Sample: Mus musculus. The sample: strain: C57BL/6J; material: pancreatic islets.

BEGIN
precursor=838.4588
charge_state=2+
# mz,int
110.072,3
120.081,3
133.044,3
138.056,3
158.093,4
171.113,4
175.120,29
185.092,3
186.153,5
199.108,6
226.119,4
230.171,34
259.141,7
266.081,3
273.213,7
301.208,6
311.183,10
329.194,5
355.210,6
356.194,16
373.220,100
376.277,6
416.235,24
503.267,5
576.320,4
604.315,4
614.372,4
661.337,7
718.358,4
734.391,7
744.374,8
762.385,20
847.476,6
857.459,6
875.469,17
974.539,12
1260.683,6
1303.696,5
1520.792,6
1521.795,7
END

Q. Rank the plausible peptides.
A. [+229.1629]-AN[+0.9840]STGTLVITN[+0.9840]PTR
Certainty: 99%

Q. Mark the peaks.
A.
- 175.120: y1
- 373.220: y3
- 1260.683: y12
- 301.208: b1
- 416.235: b2
- 503.267: b3
- 604.315: b4
- 661.337: b5
- 762.385: b6
- 875.469: b7
- 974.539: b8
- 1303.696: b11
- 158.093: y1-NH3
- 259.141: y2-NH3
- 355.210: y3-H2O
- 356.194: y3-NH3
- 744.374: b6-H2O
- 857.459: b7-H2O
- 273.213: a1
- 576.320: a4
- 734.391: a6
- 847.476: a7
- 171.113: PT-CO internal
- 199.108: PT internal
- 230.171: whole tag

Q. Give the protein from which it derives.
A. Contactin-1 (Cntn1, P12960), residues 493 to 506.

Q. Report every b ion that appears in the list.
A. b1, b2, b3, b4, b5, b6, b7, b8 and b11.